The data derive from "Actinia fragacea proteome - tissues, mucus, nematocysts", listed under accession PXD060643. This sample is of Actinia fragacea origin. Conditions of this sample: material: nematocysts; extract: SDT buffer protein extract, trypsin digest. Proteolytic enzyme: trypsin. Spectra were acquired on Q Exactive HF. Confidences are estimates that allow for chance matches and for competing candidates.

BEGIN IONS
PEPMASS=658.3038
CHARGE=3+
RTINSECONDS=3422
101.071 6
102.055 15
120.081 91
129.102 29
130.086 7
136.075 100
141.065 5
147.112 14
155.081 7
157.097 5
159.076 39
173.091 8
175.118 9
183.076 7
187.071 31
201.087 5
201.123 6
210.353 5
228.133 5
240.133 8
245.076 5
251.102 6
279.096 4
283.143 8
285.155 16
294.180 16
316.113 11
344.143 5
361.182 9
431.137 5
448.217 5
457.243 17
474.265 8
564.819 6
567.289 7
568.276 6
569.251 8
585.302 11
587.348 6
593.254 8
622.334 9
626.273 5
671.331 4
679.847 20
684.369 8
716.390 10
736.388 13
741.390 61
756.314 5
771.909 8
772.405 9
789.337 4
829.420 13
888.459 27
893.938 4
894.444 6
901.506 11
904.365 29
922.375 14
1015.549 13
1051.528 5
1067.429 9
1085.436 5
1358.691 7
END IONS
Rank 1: EAEKQ[+0.9840]GYDYFGVQYFK
Reliability: fairly high, 95%
Modified residues: deamidation on Q5; Matched intensity: 72%; Measured neutral mass: 1971.890 Da
Fragment ions: 101.071 is imm. Q | 102.055 is a1 | 120.081 is imm. F | 129.102 is y1-18 | 130.086 is y1-17 | 136.075 is imm. Y | 147.112 is y1 | 157.097 is int. GV | 159.076 is int. Q[+0.9840]G-28 | 173.091 is a2 | 183.076 is b2-18 | 187.071 is int. Q[+0.9840]G | 201.087 is b2 | 228.133 is int. VQ | 251.102 is int. YD-28 | 279.096 is int. YD | 285.155 is int. GVQ | 294.180 is y2 | 448.217 is int. GVQY | 457.243 is y3 | 567.289 is y4-18 | 568.276 is y4-17 | 569.251 is b5-18 | 585.302 is y4 | 626.273 is b6-18 | 684.369 is y5 | 741.390 is y6 | 789.337 is b7-18 | 888.459 is y7 | 904.365 is b8-18 | 922.375 is b8 | 1051.528 is y8 | 1067.429 is b9-18 | 1085.436 is b9